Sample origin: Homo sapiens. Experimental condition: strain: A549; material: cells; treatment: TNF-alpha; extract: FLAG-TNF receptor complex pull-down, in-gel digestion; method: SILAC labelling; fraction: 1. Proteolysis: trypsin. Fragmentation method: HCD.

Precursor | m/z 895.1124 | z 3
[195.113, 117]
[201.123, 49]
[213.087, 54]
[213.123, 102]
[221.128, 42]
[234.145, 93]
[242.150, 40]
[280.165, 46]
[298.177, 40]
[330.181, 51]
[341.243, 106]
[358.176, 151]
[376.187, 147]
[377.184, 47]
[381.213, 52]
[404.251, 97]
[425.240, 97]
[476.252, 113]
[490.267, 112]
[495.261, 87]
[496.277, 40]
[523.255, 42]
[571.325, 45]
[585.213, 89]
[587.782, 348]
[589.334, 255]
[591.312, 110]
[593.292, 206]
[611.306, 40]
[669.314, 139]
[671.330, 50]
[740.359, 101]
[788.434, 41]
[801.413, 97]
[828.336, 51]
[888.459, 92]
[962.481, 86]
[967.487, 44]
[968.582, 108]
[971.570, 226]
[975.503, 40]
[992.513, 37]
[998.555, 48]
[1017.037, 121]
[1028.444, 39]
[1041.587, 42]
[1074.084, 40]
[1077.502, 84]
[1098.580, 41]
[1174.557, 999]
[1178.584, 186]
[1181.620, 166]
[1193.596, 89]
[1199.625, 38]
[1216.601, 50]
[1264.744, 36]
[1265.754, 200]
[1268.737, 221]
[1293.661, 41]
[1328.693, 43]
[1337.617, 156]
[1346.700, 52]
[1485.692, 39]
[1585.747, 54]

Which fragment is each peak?
* 1174.557 = y11
* 587.782 = y11^2
* 589.334 = b5
* 1181.620 = b11-18
* 1337.617 = y12
* 669.314 = y12^2
* 476.252 = b4
* 490.267 = int TFQL
* 801.413 = b7
* 404.251 = y4
* 234.145 = y2
* 585.213 = int PDDQE
* 962.481 = y9
* 1077.502 = y10
* 213.087 = int PD
* 1585.747 = y14
* 1346.700 = b12
* 330.181 = b3-18
* 201.123 = b2
* 377.184 = int TFQ
* 280.165 = int PSI-18
* 571.325 = b5-18
* 967.487 = b9-18
* 1328.693 = b12-18
* 1098.580 = b10
* 611.306 = int PDPSIT
* 242.150 = int QL
* 298.177 = int PSI
* 1199.625 = b11

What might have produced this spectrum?
VTFQLPDPSITFYPDDQESVGISK
Estimated confidence: 99%

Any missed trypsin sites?
None.

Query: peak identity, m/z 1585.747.
Peak m/z 1585.747 -> y14: the last 14 residues (TFYPDDQESVGISK), charge 1+.

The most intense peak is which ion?
m/z 1174.557 represents y11, namely the last 11 residues (PDDQESVGISK), charge 1+.